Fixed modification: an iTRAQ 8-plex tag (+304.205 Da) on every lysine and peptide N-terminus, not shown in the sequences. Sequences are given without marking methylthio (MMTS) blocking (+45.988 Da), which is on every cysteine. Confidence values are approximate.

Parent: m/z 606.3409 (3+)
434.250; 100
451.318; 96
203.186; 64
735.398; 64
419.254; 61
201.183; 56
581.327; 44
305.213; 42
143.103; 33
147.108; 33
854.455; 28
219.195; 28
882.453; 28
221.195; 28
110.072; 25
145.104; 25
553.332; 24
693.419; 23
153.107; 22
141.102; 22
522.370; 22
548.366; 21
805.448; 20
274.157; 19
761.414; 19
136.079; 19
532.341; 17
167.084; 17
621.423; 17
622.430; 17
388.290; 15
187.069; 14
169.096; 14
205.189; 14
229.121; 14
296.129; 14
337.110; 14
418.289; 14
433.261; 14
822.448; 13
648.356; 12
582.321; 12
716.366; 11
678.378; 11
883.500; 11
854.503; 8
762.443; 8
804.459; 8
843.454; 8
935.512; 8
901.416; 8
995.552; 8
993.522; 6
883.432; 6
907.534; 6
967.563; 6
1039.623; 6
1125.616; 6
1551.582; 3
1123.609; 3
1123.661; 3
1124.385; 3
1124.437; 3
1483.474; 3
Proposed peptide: EFPGFLENQK (99%)
PTMs: only the fixed ones
Formula: C70[13C]14H129N19[15N]2O23
Error: +1.5 ppm
Explained intensity: 36%
Bond coverage: 8 of 9
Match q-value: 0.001
Protein: Protein S100-A10 (S100A10, P60903)
Neutral mass: 1816.001 Da
Fragment annotation:
434.250; 100 "b(1)"
451.318; 96 "y(1)"
203.186; 64 "none"
735.398; 64 "b(4)"
419.254; 61 "none"
201.183; 56 "none"
581.327; 44 "b(2)"
305.213; 42 "tag ion"
143.103; 33 "none"
147.108; 33 "none"
854.455; 28 "none"
219.195; 28 "none"
882.453; 28 "b(5)"
221.195; 28 "none"
110.072; 25 "none"
145.104; 25 "none"
553.332; 24 "a(2)"
693.419; 23 "y(3)"
153.107; 22 "none"
141.102; 22 "none"
522.370; 22 "none"
548.366; 21 "none"
805.448; 20 "y(4)-NH3"
274.157; 19 "none"
761.414; 19 "none"
136.079; 19 "none"
532.341; 17 "none"
167.084; 17 "none"
621.423; 17 "none"
622.430; 17 "none"
388.290; 15 "none"
187.069; 14 "none"
169.096; 14 "none"
205.189; 14 "none"
229.121; 14 "none"
296.129; 14 "none"
337.110; 14 "none"
418.289; 14 "none"
433.261; 14 "none"
822.448; 13 "y(4)"
648.356; 12 "none"
582.321; 12 "none"
716.366; 11 "none"
678.378; 11 "b(3)"
883.500; 11 "none"
854.503; 8 "none"
762.443; 8 "none"
804.459; 8 "y(4)-H2O"
843.454; 8 "none"
935.512; 8 "none"
901.416; 8 "none"
995.552; 8 "b(6)"
993.522; 6 "none"
883.432; 6 "none"
907.534; 6 "none"
967.563; 6 "none"
1039.623; 6 "none"
1125.616; 6 "none"
1551.582; 3 "none"
1123.609; 3 "none"
1123.661; 3 "none"
1124.385; 3 "none"
1124.437; 3 "none"
1483.474; 3 "none"

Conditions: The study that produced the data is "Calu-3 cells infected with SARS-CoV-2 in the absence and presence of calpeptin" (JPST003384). Sample source (organism): Homo sapiens. The sample: strain: Calu-3; material: cells. The proteins had been digested by trypsin. Instrument for these spectra: TripleTOF 5600.